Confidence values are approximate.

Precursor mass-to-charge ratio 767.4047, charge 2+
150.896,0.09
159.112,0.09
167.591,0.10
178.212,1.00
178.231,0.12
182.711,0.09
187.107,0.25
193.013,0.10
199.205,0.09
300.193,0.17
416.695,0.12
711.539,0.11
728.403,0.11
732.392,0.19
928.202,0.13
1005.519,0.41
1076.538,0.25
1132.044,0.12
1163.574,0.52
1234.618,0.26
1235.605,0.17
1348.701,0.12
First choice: SVLASASWDK[+114.0429]TVR (prob. 0.99)
Mods: a diglycine remnant of ubiquitin on K10 | Backbone bonds with an ion: 6 of 12 | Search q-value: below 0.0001 | Protein: Periodic tryptophan protein 2 homolog (PWP2, Q15269) | Protein positions: 514-526 | Organism: Homo sapiens | Measured neutral mass: 1532.795 Da
Assignments:
* 159.112 = a2
* 187.107 = b2
* 300.193 = b3
* 732.392 = y5
* 1005.519 = y7
* 1076.538 = y8
* 1163.574 = y9
* 1234.618 = y10

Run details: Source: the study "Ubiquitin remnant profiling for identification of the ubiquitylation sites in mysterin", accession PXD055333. The biological material was derived from Homo sapiens. Sample details: strain: HEK293T; material: cells; genotype: mysterin ATPase mutant (K2426A/K2775A) overexpression; extract: K-ε-GG ubiquitin remnant peptide enrichment. Enzyme: trypsin. Tandem mass spectra were obtained on Orbitrap Fusion Lumos by means of HCD fragmentation.